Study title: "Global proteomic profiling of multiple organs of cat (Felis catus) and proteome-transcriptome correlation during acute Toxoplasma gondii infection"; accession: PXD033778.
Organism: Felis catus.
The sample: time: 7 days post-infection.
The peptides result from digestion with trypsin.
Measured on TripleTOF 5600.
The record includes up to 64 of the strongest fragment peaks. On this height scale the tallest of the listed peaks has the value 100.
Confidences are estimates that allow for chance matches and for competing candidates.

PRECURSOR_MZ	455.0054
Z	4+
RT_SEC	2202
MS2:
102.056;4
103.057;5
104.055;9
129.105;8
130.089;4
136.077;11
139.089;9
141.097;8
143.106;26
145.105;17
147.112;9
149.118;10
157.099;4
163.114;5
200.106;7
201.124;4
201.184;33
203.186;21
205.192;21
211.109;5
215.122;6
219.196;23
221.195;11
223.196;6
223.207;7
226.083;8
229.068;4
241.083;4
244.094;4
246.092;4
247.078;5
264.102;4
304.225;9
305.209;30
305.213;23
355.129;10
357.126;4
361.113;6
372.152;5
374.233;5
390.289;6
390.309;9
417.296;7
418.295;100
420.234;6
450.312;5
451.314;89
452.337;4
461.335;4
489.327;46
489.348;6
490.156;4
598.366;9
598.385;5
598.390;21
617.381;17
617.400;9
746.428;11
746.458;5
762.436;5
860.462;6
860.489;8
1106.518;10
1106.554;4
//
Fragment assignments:
451.314	y1 +K(itraq8)
598.385	y2 +F
418.295	b1 +(itraq8)-L
489.327	b2 +A
617.400	b3 +Q
746.428	b4 +E
860.489	b5 +N
1106.554	b7 +MD
390.309	a1
461.335	a2
361.113	internal NMD
372.152	internal QEN
490.156	internal ENMD
102.056	imm(E)
104.055	imm(M)
305.213	tag ion
Interpretation: (itraq8)-LAQENMDLFK(itraq8)
P(correct): 99%
Could also be: none close
PTMs: an iTRAQ 8-plex tag on the N-terminus and an iTRAQ 8-plex tag on K10
Molecular formula: C67[13C]14H133N19[15N]2O23S
Theoretical neutral mass: 1816.0014 Da
Explained intensity: 42%
Bond coverage: 8 of 9
Source protein: Catenin alpha 1 (CTNNA1, A0ABI7ZCV9)
Species: Felis catus
Neutral mass: 1815.992 Da
Order taken from the database: M6-D7